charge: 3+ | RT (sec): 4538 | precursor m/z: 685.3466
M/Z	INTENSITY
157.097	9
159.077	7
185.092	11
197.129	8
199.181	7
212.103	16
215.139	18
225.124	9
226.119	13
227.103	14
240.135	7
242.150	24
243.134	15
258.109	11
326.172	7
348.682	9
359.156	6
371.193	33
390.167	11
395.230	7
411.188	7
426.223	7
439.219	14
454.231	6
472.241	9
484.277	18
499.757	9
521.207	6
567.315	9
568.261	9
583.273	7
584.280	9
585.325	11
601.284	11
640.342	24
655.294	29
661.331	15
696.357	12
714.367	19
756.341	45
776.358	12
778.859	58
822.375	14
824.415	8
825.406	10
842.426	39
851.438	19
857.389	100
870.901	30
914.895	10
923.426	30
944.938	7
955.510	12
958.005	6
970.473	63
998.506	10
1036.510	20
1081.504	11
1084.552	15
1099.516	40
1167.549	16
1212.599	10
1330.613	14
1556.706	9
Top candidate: IQEITEQLEITTSEYEK (firm, 99%)
PTMs: none
Precursor mass error: +3.7 ppm
Share of listed intensity explained: 56%
Bonds covered: 13 of 16
Neutral mass: 2053.018 Da
Order taken from the database: I1-Q2, Y15-K17
What each peak is:
- IT-H2O internal, 197.129
- IT internal, 215.139
- b2-NH3, 225.124
- b2, 242.150
- EI internal, 243.134
- QE internal, 258.109
- TEQ internal, 359.156
- b3, 371.193
- y3, 439.219
- QEIT internal, 472.241
- b4, 484.277
- b5-H2O, 567.315
- y4, 568.261
- b5, 585.325
- y5, 655.294
- b6-H2O, 696.357
- b6, 714.367
- y6, 756.341
- b7-H2O, 824.415
- b7-NH3, 825.406
- b7, 842.426
- y7, 857.389
- b8, 955.510
- y8, 970.473
- y9-H2O, 1081.504
- b9, 1084.552
- y9, 1099.516
- y10, 1212.599
Probable co-eluting peptide: ASQKPQPNFPSPEYMIFDHEFTK/4 at m/z 685.33, with b2 159.077, y3 395.230, b6 640.342, y5 661.331, y6 776.358, b8 851.438, y7 923.426, b9 998.506, y8 1036.510, y9 1167.549, y10 1330.613, y12 1556.706

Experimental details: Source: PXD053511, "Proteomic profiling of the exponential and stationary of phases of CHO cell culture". Sampled organism(s): Cricetulus griseus. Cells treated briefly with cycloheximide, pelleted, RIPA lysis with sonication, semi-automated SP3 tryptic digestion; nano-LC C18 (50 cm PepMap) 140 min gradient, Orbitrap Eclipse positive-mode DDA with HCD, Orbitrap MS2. Protein digestion was performed with trypsin. Setup: Orbitrap Eclipse, HCD.